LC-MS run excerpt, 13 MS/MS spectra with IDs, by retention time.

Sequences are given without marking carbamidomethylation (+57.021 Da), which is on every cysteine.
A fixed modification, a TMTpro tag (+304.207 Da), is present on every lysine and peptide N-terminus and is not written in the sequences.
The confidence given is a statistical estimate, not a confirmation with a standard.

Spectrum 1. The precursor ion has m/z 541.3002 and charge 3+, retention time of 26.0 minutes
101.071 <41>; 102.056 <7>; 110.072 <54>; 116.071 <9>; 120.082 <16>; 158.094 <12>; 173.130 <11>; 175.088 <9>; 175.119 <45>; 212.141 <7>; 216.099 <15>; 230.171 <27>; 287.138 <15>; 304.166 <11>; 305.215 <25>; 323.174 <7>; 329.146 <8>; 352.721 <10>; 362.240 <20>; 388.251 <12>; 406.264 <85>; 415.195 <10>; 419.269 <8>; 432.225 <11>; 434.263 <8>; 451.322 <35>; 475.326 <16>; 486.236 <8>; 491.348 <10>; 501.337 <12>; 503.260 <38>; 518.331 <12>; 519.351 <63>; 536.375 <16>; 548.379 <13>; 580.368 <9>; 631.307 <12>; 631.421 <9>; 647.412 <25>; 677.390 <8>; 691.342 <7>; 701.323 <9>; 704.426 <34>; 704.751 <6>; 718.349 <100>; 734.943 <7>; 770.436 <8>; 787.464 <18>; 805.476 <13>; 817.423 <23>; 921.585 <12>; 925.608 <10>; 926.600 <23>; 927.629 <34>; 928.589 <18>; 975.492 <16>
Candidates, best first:
#1 TLQGTVSQAQER (0.99)
Matched peaks:
175.119: y1+
304.166: y2+
432.225: y3+
503.260: y4+
631.307: y5+
718.349: y6+
817.423: y7+
975.492: y9+
406.264: b1+
519.351: b2+
647.412: b3+
704.426: b4+
805.476: b5+
158.094: y1-NH3+
287.138: y2-NH3+
415.195: y3-NH3+
486.236: y4-NH3+
701.323: y6-NH3+
501.337: b2-H2O+
787.464: b5-H2O+
491.348: a2+
216.099: internal-SQ
329.146: internal-AQE
101.071: imm(Q)
102.056: imm(E)
305.215: tag ion

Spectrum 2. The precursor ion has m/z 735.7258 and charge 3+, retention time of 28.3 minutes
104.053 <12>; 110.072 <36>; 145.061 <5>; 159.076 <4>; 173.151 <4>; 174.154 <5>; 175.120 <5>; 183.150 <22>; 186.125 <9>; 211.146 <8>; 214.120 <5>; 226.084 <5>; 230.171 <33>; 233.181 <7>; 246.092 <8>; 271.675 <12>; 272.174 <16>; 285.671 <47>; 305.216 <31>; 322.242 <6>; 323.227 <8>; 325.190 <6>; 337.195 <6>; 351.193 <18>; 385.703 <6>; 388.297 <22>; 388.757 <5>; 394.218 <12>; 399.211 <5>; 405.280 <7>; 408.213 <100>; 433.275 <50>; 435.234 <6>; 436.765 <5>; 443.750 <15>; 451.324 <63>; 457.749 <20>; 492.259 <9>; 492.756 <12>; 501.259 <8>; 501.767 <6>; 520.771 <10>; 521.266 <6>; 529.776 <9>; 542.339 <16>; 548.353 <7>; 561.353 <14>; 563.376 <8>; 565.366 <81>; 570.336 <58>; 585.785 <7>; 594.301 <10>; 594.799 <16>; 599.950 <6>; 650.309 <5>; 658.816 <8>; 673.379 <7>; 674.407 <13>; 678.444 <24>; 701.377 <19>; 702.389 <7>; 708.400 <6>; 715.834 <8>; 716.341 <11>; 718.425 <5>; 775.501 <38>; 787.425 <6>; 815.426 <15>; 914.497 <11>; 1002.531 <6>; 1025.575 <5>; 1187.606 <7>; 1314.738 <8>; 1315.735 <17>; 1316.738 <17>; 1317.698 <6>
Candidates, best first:
#1 QHMNVSGEENPLNK (0.99)
Matched peaks:
451.324: y1+
565.366: y2+
678.444: y3+
775.501: y4+
433.275: b1+
570.336: b2+
285.671: b2++
701.377: b3+
351.193: b3++
815.426: b4+
408.213: b4++
914.497: b5+
457.749: b5++
501.259: b6++
529.776: b7++
594.301: b8++
658.816: b9++
715.834: b10++
436.765: y5-NH3++
1187.606: y8-NH3+
399.211: b4-H2O++
492.259: b6-H2O++
492.756: b6-NH3++
520.771: b7-H2O++
521.266: b7-NH3++
585.785: b8-NH3++
650.309: b9-NH3++
405.280: a1+
542.339: a2+
673.379: a3+
787.425: a4+
145.061: internal-SG
183.150: internal-PL-CO
186.125: internal-NV-CO
211.146: internal-PL
214.120: internal-NV
246.092: internal-MN
325.190: internal-NPL
104.053: imm(M)
110.072: imm(H)
305.216: tag ion
716.341: b10++ isotope

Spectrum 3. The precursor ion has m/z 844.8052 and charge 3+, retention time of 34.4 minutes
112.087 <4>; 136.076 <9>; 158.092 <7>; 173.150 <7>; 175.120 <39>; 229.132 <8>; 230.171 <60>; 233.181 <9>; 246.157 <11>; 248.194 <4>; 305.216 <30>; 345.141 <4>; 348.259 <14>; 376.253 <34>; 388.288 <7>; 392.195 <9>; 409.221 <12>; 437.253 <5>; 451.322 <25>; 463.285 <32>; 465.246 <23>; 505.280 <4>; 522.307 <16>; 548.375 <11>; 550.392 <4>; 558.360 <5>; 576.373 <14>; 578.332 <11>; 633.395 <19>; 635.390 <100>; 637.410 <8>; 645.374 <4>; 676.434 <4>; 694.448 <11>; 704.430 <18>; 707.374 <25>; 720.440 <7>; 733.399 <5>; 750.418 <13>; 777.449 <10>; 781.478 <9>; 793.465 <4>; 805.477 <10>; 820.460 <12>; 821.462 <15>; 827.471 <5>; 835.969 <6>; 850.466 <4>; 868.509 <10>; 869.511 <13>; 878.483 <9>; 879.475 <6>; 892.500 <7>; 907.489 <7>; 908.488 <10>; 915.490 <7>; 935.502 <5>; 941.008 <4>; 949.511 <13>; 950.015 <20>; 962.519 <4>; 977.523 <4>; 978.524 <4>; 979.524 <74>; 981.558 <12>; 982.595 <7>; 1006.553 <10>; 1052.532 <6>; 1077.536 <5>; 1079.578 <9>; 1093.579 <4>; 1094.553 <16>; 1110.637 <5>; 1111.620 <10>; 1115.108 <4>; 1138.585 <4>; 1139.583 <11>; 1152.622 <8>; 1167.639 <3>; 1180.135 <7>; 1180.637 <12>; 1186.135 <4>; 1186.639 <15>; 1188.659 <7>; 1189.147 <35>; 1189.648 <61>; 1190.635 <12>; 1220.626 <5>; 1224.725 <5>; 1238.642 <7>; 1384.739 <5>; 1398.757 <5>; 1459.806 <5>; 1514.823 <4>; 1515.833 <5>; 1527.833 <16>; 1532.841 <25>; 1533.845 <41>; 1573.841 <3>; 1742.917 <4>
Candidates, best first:
#1 ASIGATSNKDTQDILYAR (0.99)
Matched peaks:
175.120: y1+
246.157: y2+
409.221: y3+
522.307: y4+
635.390: y5+
750.418: y6+
878.483: y7+
979.524: y8+
1094.553: y9+
376.253: b1+
463.285: b2+
576.373: b3+
633.395: b4+
704.430: b5+
805.477: b6+
1006.553: b8+
777.449: b10++
949.511: b13++
158.092: y1-NH3+
229.132: y2-NH3+
392.195: y3-NH3+
505.280: y4-NH3+
1077.536: y9-NH3+
558.360: b3-H2O+
941.008: b13-NH3++
348.259: a1+
548.375: a3+
676.434: a5+
345.141: internal-DTQ
112.087: imm(R-NH3)
136.076: imm(Y)
305.216: tag ion
950.015: b13++ isotope
Probably mixed in: CIELSSGSVK, 2+, precursor 844.48. Ions: y1+ 451.322, y2+ 550.392, b2+ 578.332, y4+ 694.448, b3+ 707.374, y5+ 781.478, b4+ 820.460, y6+ 868.509, b5+ 907.489, y8+ 1110.637, b8+ 1138.585

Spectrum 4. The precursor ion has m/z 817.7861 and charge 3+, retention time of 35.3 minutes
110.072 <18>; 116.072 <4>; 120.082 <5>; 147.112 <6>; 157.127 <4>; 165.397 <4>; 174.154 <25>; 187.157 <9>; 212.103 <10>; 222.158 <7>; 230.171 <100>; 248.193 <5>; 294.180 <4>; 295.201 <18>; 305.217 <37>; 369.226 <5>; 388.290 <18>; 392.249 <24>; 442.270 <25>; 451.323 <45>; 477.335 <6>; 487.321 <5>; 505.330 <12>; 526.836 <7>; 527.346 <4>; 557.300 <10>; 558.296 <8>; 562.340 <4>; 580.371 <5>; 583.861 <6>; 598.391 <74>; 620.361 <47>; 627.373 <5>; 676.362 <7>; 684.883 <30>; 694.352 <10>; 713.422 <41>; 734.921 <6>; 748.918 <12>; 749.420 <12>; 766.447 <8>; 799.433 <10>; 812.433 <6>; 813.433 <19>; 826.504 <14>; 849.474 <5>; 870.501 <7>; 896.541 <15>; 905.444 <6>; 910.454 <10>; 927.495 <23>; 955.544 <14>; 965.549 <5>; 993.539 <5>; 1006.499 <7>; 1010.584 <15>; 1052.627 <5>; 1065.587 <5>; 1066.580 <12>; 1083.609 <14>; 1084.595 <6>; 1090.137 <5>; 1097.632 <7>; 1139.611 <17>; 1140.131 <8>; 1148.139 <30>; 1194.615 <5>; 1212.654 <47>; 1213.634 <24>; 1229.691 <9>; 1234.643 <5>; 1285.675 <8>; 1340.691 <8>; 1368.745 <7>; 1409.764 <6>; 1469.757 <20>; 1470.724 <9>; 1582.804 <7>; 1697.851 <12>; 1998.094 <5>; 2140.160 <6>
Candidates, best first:
#1 SLDKNSDQEIDFK (0.90)
Matched peaks:
451.323: y1+
598.391: y2+
713.422: y3+
826.504: y4+
955.544: y5+
1083.609: y6+
1285.675: y8+
392.249: b1+
505.330: b2+
620.361: b3+
526.836: b4++
583.861: b5++
627.373: b6++
684.883: b7++
748.918: b8++
813.433: b9++
927.495: b11++
1065.587: y6-H2O+
1066.580: y6-NH3+
487.321: b2-H2O+
477.335: a2+
749.420: internal-DKNS
120.082: imm(F)
305.217: tag ion

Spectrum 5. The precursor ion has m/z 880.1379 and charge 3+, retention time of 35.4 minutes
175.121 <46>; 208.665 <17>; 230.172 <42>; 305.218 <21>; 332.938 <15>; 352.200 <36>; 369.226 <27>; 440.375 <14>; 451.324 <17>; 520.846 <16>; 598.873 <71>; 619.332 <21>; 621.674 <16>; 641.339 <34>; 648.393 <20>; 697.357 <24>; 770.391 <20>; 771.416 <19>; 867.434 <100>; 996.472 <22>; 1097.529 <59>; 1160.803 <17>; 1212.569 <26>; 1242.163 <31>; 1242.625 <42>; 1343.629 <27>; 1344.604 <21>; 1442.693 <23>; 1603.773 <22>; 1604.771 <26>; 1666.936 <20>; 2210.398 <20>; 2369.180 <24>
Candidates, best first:
#1 KMSLQVMDTEPEGQSPPR (0.99)
Matched peaks:
175.121: y1+
369.226: y3+
641.339: y6+
770.391: y7+
867.434: y8+
996.472: y9+
1097.529: y10+
1212.569: y11+
1442.693: y13+
598.873: b5++
648.393: b6++
352.200: y3-NH3+
305.218: tag ion

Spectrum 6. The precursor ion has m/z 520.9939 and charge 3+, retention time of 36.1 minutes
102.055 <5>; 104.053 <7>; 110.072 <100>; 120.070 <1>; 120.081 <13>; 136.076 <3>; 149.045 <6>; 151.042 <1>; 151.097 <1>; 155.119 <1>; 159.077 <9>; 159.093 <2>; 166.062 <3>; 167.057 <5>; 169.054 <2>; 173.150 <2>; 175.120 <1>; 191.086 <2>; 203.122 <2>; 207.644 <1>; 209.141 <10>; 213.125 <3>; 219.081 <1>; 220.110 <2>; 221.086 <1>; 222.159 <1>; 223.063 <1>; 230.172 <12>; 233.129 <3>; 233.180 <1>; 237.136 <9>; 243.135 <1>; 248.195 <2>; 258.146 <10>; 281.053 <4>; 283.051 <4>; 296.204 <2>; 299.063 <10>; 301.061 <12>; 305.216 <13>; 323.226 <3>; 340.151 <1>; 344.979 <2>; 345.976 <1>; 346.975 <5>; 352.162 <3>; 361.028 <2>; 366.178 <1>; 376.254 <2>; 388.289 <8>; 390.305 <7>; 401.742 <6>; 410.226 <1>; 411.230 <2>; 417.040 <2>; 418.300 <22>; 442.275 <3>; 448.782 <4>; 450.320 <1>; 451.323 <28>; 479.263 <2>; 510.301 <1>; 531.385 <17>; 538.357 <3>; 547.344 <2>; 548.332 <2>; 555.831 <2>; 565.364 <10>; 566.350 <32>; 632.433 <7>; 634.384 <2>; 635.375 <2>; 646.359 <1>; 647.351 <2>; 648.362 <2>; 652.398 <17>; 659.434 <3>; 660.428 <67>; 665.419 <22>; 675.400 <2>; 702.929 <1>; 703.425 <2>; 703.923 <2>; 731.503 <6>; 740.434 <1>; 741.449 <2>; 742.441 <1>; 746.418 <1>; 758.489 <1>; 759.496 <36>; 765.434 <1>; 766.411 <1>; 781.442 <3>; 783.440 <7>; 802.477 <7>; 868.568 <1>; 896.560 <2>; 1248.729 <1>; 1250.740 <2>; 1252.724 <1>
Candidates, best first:
#1 ILEVHVDK (0.99)
Matched peaks:
451.323: y1+
566.350: y2+
665.419: y3+
802.477: y4+
401.742: y4++
418.300: b1+
531.385: b2+
660.428: b3+
759.496: b4+
896.560: b5+
448.782: b5++
555.831: b7++
442.275: y5-H2O++
390.305: a1+
632.433: a3+
731.503: a4+
868.568: a5+
209.141: internal-VH-CO
237.136: internal-VH
243.135: internal-LE
352.162: internal-HVD
366.178: internal-EVH
479.263: internal-LEVH
102.055: imm(E)
110.072: imm(H)
305.216: tag ion

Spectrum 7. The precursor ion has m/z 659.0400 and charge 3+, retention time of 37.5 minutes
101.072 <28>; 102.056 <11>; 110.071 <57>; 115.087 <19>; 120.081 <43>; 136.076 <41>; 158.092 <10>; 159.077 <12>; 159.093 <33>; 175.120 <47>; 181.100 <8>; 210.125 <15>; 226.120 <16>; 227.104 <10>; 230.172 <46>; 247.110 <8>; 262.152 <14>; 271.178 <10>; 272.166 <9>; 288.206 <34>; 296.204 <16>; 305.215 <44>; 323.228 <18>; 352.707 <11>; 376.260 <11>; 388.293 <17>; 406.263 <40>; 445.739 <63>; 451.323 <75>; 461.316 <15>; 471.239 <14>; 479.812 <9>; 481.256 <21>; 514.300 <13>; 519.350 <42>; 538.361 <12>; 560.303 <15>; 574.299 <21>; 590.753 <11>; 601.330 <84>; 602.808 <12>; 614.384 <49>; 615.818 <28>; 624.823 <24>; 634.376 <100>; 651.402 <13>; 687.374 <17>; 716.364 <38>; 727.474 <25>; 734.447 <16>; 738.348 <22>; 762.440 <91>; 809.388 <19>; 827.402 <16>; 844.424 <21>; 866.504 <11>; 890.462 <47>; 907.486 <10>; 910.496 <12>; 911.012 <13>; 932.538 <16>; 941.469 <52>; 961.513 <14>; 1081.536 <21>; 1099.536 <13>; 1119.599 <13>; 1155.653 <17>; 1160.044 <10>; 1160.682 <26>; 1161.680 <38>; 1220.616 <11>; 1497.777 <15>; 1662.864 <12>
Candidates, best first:
#1 RQDADAWTLYK (0.99)
Matched peaks:
451.323: y1+
614.384: y2+
727.474: y3+
461.316: b1+
352.707: b3++
890.462: b5+
445.739: b5++
961.513: b6+
481.256: b6++
574.299: b7++
624.823: b8++
1497.777: y10-NH3+
687.374: b3-NH3+
615.818: b8-H2O++
101.072: imm(Q)
136.076: imm(Y)
159.093: imm(W)
305.215: tag ion

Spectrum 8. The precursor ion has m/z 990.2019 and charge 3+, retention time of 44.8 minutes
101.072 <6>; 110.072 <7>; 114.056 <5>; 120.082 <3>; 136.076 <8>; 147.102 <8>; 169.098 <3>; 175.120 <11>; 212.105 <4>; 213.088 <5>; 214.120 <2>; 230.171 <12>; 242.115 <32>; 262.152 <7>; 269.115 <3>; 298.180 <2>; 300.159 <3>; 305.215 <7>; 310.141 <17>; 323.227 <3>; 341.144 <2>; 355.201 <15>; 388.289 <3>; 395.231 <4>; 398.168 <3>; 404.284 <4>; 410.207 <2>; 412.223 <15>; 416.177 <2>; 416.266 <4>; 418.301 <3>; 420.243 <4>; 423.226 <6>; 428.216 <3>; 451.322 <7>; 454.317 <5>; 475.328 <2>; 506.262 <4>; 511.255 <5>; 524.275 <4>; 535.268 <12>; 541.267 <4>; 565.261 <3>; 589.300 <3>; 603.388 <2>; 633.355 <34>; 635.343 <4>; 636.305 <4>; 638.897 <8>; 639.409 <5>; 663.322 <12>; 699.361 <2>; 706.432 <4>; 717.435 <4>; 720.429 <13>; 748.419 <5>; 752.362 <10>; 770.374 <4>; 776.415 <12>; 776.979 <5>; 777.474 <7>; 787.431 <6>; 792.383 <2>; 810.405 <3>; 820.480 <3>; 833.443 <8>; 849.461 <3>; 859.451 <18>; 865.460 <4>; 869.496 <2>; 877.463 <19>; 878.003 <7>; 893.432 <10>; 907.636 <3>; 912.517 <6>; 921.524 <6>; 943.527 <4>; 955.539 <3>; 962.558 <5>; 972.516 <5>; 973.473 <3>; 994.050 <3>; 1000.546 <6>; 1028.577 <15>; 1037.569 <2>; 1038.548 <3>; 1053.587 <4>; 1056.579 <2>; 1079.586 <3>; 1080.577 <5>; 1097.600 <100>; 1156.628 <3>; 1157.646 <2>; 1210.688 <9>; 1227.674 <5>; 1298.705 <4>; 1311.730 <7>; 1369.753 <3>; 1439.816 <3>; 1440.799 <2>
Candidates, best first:
#1 EAGAPGPATETELAAAAQPGAETALTLR (0.90)
Matched peaks:
175.120: y1+
1028.577: y10+
1156.628: y11+
1227.674: y12+
1298.705: y13+
1369.753: y14+
1440.799: y15+
633.355: b4+
787.431: b6+
1056.579: b9+
833.443: y17-NH3++
1038.548: b9-H2O+
101.072: imm(Q)
305.215: tag ion

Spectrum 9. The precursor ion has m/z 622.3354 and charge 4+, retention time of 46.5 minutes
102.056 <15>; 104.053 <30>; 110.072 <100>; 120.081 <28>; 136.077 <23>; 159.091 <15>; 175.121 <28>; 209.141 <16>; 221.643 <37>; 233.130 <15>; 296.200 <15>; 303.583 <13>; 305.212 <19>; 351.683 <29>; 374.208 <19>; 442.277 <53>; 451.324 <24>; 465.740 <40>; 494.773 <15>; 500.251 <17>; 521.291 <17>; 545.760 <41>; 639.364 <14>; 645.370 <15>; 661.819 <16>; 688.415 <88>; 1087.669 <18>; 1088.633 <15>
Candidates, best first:
#1 HMELDCPYLVHVPVVAFR (0.90)
Matched peaks:
175.121: y1+
688.415: y6+
442.277: b1+
221.643: b1++
351.683: b3++
465.740: b5++
545.760: b6++
296.200: internal-VPV
374.208: internal-PYL
102.056: imm(E)
104.053: imm(M)
110.072: imm(H)
120.081: imm(F)
136.077: imm(Y)

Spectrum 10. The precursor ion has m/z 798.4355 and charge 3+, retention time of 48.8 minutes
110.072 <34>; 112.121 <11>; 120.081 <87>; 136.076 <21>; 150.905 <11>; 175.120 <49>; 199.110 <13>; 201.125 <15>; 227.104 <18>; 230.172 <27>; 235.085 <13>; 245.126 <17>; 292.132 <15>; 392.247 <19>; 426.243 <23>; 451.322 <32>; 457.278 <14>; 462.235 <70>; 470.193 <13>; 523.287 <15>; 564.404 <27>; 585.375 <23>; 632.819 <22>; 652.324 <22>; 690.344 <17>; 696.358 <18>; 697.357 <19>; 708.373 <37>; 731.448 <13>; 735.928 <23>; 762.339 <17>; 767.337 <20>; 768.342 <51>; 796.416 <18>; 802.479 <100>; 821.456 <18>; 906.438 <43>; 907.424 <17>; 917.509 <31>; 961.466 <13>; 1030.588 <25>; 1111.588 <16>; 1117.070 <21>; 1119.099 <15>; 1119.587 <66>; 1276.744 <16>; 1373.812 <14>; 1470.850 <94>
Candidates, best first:
#1 SMERDPPFVLDASLGVISR (0.99)
Matched peaks:
175.120: y1+
731.448: y7+
802.479: y8+
917.509: y9+
1030.588: y10+
1276.744: y12+
1470.850: y14+
735.928: y14++
392.247: b1+
523.287: b2+
652.324: b3+
462.235: b5++
632.819: b8++
796.416: b11++
245.126: y2-NH3+
457.278: y4-NH3+
906.438: b5-NH3+
201.125: internal-SL
120.081: imm(F)

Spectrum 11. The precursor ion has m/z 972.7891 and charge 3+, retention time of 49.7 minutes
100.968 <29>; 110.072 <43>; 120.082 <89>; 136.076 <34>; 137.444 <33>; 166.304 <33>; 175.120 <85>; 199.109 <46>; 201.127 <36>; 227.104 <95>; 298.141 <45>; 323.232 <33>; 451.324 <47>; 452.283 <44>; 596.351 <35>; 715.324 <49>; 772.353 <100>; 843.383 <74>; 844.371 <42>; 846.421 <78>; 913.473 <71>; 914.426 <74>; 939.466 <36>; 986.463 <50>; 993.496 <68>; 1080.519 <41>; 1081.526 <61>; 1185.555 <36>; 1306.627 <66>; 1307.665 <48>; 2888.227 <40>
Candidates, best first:
#1 FSFCFSPEPEAEAQAAAGPGPCER (0.90)
Matched peaks:
175.120: y1+
715.324: y6+
772.353: y7+
843.383: y8+
914.426: y9+
452.283: b1+
846.421: b4+
993.496: b5+
1080.519: b6+
1306.627: b8+
199.109: internal-PE-CO
227.104: internal-PE
298.141: internal-PEA
120.082: imm(F)

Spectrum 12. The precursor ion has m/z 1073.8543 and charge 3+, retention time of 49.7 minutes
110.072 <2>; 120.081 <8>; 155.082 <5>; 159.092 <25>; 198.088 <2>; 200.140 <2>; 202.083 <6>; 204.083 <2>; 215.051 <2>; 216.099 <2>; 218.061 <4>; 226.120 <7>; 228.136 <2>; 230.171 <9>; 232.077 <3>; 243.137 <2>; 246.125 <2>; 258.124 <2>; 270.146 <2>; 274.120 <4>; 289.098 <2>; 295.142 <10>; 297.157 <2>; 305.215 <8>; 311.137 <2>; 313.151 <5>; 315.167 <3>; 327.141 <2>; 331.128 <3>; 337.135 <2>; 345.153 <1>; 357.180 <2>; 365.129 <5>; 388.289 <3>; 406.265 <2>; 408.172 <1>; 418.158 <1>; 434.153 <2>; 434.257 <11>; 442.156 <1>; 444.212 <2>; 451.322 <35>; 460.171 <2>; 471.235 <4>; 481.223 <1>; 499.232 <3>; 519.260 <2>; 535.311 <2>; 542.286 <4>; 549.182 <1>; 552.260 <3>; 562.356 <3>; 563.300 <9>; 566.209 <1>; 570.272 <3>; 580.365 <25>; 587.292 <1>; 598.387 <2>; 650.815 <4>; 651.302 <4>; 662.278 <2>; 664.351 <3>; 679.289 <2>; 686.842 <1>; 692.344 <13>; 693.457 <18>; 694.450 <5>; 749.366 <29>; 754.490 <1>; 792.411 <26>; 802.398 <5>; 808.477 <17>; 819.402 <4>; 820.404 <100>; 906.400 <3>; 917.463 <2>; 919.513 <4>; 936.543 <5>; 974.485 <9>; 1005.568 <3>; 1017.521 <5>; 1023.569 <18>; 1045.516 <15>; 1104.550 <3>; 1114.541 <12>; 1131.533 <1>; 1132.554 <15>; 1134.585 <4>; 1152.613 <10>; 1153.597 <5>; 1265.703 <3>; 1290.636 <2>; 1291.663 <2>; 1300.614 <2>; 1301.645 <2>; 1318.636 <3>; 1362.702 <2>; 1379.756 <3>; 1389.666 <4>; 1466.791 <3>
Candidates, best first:
#1 EEEGAPGASWACGFSNLESQDLEK (0.99)
Matched peaks:
451.322: y1+
580.365: y2+
693.457: y3+
808.477: y4+
936.543: y5+
1023.569: y6+
1152.613: y7+
1265.703: y8+
1379.756: y9+
1466.791: y10+
434.257: b1+
563.300: b2+
692.344: b3+
749.366: b4+
820.404: b5+
917.463: b6+
974.485: b7+
1045.516: b8+
1132.554: b9+
1318.636: b10+
1389.666: b11+
562.356: y2-H2O+
919.513: y5-NH3+
1005.568: y6-H2O+
1134.585: y7-H2O+
1362.702: y9-NH3+
802.398: b5-H2O+
1114.541: b9-H2O+
1300.614: b10-H2O+
406.265: a1+
535.311: a2+
664.351: a3+
792.411: a5+
1017.521: a8+
1104.550: a9+
1290.636: a10+
155.082: internal-PG
198.088: internal-SQ-H2O
200.140: internal-NL-CO
202.083: internal-SN
204.083: internal-AC-CO
216.099: internal-SQ
218.061: internal-CG
226.120: internal-GAP
228.136: internal-NL
232.077: internal-AC
243.137: internal-LE
246.125: internal-SW-CO
258.124: internal-WA
274.120: internal-SW
289.098: internal-ACG
297.157: internal-APGA
313.151: internal-PGAS
315.167: internal-SNL
331.128: internal-SQD
357.180: internal-NLE
365.129: internal-CGF
418.158: internal-WAC
444.212: internal-SNLE
460.171: internal-ESQD
499.232: internal-PGASW
570.272: internal-PGASWA
120.081: imm(F)
159.092: imm(W)
305.215: tag ion

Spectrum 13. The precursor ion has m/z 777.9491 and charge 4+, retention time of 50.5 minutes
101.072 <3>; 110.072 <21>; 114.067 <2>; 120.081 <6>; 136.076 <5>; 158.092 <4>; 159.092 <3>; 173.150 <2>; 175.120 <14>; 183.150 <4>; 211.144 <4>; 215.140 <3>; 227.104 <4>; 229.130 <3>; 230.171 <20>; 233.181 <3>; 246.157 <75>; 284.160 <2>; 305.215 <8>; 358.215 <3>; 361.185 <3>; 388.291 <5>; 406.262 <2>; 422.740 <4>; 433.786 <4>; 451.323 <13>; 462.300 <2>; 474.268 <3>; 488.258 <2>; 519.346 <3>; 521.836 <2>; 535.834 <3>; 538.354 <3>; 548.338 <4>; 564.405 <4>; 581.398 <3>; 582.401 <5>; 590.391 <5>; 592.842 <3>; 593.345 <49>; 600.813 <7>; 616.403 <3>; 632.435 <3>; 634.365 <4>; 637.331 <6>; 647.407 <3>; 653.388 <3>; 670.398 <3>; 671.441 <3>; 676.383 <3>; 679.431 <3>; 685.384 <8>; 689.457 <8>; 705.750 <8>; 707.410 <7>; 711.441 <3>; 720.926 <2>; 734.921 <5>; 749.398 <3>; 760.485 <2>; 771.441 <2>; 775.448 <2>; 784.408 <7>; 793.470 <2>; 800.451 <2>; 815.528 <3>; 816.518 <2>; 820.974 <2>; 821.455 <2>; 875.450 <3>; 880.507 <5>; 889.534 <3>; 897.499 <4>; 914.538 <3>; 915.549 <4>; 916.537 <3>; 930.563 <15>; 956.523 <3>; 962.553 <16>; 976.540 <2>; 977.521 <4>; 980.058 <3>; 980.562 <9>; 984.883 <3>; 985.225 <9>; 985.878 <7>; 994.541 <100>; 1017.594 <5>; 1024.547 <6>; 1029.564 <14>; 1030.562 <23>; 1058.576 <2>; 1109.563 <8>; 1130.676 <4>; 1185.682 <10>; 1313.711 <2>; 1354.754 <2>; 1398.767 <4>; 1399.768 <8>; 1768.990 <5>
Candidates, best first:
#1 KEGFDPSVVKDPLFYLDAR (0.99)
Matched peaks:
175.120: y1+
246.157: y2+
361.185: y3+
474.268: y4+
637.331: y5+
784.408: y6+
994.541: y8+
1109.563: y9+
771.441: y10++
820.974: y11++
962.553: y14++
433.786: b2++
462.300: b3++
535.834: b4++
1185.682: b5+
593.345: b5++
685.384: b7++
734.921: b8++
705.750: b11+++
158.092: y1-NH3+
229.130: y2-NH3+
976.540: y8-H2O+
977.521: y8-NH3+
676.383: b7-H2O++
775.448: b9-H2O++
183.150: internal-PL-CO
211.144: internal-PL
284.160: internal-PSV
358.215: internal-PLF
548.338: internal-KD
634.365: internal-PLFYL
647.407: internal-VKD
930.563: internal-PSVVKD
120.081: imm(F)
136.076: imm(Y)
305.215: tag ion
Probably mixed in: TLLQEQLHALSNDIK, 3+, precursor 777.79. Ions: y1+ 451.323, b2+ 519.346, y2+ 564.405, b3+ 632.435, y3+ 679.431, y5+ 880.507, b5+ 889.534, b6+ 1017.594, b7+ 1130.676

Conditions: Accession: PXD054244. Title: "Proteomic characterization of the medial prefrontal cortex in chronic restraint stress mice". Origin (species): Mus musculus. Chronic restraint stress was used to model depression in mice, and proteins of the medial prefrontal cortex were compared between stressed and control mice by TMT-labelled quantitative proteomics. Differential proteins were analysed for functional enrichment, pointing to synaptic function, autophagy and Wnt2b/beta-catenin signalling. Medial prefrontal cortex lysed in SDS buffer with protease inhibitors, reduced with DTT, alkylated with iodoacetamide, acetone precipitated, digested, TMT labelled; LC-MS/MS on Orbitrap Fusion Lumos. Conditions of this sample: material: medial prefrontal cortex. Proteins were cut into peptides with trypsin. Measured on Orbitrap Fusion Lumos.